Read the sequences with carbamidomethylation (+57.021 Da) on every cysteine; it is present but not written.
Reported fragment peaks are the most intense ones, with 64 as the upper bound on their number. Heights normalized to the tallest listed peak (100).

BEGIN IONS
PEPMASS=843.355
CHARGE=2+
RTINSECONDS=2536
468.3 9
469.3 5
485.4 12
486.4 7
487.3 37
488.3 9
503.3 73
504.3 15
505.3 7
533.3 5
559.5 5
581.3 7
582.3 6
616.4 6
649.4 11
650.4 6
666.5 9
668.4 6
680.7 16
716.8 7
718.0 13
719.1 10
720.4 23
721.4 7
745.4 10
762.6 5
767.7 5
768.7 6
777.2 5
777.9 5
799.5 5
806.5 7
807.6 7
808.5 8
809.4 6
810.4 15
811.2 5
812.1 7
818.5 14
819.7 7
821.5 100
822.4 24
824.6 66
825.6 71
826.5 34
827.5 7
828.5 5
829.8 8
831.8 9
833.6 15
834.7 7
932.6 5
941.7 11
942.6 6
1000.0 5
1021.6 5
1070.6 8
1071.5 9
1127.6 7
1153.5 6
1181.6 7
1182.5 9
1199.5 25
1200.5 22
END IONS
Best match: ECVGSPDPDLEPGEAN
Confidence in the match: highly likely
Alternatives: none in contention
Matched intensity: 17%
Backbone bonds with an ion: 4 of 15
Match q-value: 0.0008
From protein: GRIP1-associated protein 1 (Gripap1, Q8VD04)
Taxon: Mus musculus
Precursor neutral mass: 1684.695 Da
Order not shown by the fragments: E1-S5, P6-D7, P8-L10, P12-N16
Assignments: 487.3 = y5, 488.3 = y5 M+1, 533.3 = b5, 616.4 = y6, 745.4 = b7, 941.7 = y9, 942.6 = y9 M+1, 1070.6 = b10, 1153.5 = y11, 1181.6 = b11-H2O, 1199.5 = b11, 1200.5 = b11 M+1

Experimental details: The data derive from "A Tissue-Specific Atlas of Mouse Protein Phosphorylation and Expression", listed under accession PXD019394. The sample is from Mus musculus. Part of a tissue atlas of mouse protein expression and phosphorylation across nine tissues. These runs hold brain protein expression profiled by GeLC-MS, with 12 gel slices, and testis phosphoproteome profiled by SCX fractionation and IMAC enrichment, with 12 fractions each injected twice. Sample details: run type: fraction series; material: brain; extract: whole proteome, in-gel tryptic digest; fraction: 5. Digest: trypsin. Instrument = LTQ Orbitrap; fragmentation = CID. MS2 resolution: low (0.5 m/z tolerance).